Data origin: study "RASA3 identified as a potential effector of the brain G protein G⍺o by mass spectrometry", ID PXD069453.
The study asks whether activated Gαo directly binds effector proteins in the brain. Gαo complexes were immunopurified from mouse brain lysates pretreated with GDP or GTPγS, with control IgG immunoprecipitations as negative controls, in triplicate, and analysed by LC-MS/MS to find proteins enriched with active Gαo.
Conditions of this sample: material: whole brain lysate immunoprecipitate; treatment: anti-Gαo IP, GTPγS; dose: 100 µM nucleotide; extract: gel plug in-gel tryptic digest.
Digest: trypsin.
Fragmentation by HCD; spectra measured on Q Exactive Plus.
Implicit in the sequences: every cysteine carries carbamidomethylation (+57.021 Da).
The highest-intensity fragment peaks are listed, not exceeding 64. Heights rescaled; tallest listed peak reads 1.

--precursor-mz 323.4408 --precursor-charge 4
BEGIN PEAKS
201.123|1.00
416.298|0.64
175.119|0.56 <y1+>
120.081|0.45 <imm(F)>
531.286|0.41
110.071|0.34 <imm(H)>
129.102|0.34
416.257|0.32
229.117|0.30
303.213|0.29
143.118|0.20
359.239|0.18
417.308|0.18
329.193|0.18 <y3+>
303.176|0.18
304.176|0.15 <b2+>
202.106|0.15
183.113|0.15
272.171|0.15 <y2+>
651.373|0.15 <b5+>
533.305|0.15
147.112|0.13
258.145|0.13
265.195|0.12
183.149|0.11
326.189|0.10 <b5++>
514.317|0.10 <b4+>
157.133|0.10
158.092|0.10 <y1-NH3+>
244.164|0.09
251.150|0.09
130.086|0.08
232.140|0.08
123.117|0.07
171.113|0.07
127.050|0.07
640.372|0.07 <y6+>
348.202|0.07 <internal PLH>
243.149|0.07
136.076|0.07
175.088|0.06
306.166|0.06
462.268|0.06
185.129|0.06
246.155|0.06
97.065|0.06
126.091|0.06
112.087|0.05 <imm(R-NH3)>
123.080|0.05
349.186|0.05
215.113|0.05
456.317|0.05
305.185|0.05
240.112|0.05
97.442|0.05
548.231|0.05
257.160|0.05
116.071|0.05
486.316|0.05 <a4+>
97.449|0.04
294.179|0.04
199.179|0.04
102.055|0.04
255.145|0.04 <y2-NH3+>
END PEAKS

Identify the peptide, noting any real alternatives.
{"RFPLHPLTGPR": "99%"}